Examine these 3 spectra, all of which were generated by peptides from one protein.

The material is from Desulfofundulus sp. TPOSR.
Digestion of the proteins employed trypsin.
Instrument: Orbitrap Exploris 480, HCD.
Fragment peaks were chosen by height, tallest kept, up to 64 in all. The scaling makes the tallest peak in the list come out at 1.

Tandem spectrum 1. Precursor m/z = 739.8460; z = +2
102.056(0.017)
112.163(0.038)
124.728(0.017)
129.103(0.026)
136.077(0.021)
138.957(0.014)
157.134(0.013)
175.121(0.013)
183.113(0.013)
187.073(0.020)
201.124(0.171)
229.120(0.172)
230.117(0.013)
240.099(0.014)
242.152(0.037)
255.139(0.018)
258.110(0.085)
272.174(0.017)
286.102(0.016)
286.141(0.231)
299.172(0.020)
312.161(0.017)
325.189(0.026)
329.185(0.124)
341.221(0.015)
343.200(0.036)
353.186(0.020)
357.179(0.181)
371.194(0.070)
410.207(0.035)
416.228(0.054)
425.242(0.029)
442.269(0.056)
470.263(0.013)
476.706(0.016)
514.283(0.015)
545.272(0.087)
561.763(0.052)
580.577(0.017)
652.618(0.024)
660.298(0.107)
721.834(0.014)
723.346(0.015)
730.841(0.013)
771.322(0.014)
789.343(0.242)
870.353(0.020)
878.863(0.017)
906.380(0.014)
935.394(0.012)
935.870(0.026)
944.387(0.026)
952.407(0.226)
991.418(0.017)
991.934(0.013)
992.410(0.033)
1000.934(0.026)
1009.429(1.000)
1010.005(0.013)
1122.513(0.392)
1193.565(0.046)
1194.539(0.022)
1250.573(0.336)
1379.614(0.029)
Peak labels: 175.121: y1+ +R, 272.174: y2+ +P, 416.228: y4+ +SG, 545.272: y5+ +E, 660.298: y6+ +D, 789.343: y7+ +E, 952.407: y8+ +Y, 476.706: y8++, 1009.429: y9+ +G, 1122.513: y10+ +L, 561.763: y10++, 1250.573: y12+ +GA, 1379.614: y13+ +E, 229.120: b2+ +VE, 286.141: b3+ +G, 357.179: b4+ +A, 470.263: b5+ +L, 991.418: y9-H2O+, 992.410: y9-NH3+, 201.124: a2+, 329.185: a4+, 442.269: a5+, 730.841: precursor-H2O++, 187.073: int. EG, 240.099: int. EGA-H2O, 242.152: int. GAL, 258.110: int. EGA, 299.172: int. GALG, 371.194: int. EGAL, 102.056: imm E, 136.077: imm Y
Matches:
1. VEGALGYEDESGPR 0.99

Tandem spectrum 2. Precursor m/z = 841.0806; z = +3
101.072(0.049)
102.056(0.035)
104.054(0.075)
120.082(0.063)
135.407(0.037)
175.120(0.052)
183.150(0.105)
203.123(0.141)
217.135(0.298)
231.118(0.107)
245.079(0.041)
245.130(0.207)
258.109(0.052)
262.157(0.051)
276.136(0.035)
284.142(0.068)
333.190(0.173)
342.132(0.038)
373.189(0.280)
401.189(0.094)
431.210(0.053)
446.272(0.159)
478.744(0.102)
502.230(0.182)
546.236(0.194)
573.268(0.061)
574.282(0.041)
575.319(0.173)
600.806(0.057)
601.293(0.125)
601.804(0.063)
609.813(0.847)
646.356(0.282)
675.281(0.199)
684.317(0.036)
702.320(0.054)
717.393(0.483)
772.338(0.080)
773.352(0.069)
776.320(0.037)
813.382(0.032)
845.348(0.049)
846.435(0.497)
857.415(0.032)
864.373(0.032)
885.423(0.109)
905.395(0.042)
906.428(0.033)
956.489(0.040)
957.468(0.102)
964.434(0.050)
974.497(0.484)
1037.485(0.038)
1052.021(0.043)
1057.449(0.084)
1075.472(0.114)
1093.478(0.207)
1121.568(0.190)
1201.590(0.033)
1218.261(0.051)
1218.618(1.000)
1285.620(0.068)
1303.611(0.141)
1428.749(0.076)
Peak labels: 175.120: y1+ +R, 333.190: y3+ +GT, 446.272: y4+ +I, 575.319: y5+ +E, 646.356: y6+ +A, 717.393: y7+ +A, 846.435: y8+ +E, 974.497: y9+ +Q, 1121.568: y10+ +F, 1218.618: y11+ +P, 609.813: y11++, 1428.749: y13+ +PI, 1052.021: y18++, 231.118: b2+ +MV, 964.434: b8+, 1093.478: b9+ +E, 1303.611: b11+ +PI, 956.489: y9-H2O+, 957.468: y9-NH3+, 478.744: y9-H2O++, 1201.590: y11-NH3+, 600.806: y11-H2O++, 601.293: y11-NH3++, 401.189: b4-H2O+, 684.317: b6-H2O+, 1075.472: b9-H2O+, 203.123: a2+, 217.135: int. PF-CO, 245.079: int. DE, 245.130: int. PF, 258.109: int. QE, 276.136: int. FQ, 284.142: int. PW, 342.132: int. DEP, 373.189: int. PFQ, 431.210: int. PWF, 502.230: int. PFQE, 546.236: int. PWFD, 573.268: int. PFQEA, 675.281: int. PWFDE, 772.338: int. PWFDEP, 101.072: imm Q, 102.056: imm E, 104.054: imm M, 120.082: imm F
Matches:
1. MVSTPWFDEPIPFQEAAEIGTR 0.99

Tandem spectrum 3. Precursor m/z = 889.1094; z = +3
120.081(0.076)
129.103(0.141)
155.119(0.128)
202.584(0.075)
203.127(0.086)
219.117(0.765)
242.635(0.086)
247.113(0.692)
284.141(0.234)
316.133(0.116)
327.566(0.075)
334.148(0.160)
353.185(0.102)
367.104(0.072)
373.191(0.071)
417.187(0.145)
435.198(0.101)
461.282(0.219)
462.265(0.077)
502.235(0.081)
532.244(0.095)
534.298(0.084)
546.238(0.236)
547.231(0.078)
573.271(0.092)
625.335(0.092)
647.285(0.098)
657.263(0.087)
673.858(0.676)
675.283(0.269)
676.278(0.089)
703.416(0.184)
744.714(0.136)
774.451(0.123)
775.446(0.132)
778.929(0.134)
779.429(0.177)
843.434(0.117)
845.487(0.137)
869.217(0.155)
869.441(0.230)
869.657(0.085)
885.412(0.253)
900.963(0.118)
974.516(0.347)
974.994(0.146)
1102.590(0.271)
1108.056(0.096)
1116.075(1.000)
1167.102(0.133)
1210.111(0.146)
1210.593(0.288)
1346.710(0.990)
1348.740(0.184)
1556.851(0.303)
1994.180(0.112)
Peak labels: 461.282: y4+, 703.416: y6+ +EI, 774.451: y7+ +A, 845.487: y8+ +A, 974.516: y9+ +E, 1102.590: y10+ +Q, 625.335: y11++ +F, 1346.710: y12+ +P, 673.858: y12++, 1556.851: y14+ +PI, 778.929: y14++, 843.434: y15++ +E, 900.963: y16++ +D, 1116.075: y19++ +PWF, 1210.111: y21++ +ST, 247.113: b2+ +M[Oxidation]V, 334.148: b3+ +S, 435.198: b4+ +T, 532.244: b5+ +P, 129.103: y1-H2O+, 316.133: b3-H2O+, 417.187: b4-H2O+, 219.117: a2+, 284.141: int. PW, 373.191: int. PFQ, 502.235: int. PFQE, 546.238: int. PWFD, 573.271: int. PFQEA, 675.283: int. PWFDE, 120.081: imm F, 779.429: y14++ isotope
Matches:
1. M[Oxidation]VSTPWFDEPIPFQEAAEIGTRK 0.99

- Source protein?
  Stage IV sporulation protein A (SAMN02745219_02031, A0A1M6HIP2, Desulfofundulus thermosubterraneus).

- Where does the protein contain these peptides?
  VEGALGYEDESGPR (103-116), MVSTPWFDEPIPFQEAAEIGTR (117-138), MVSTPWFDEPIPFQEAAEIGTRK (117-139).

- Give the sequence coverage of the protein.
  Sequence coverage: 37/492 residues, 8%.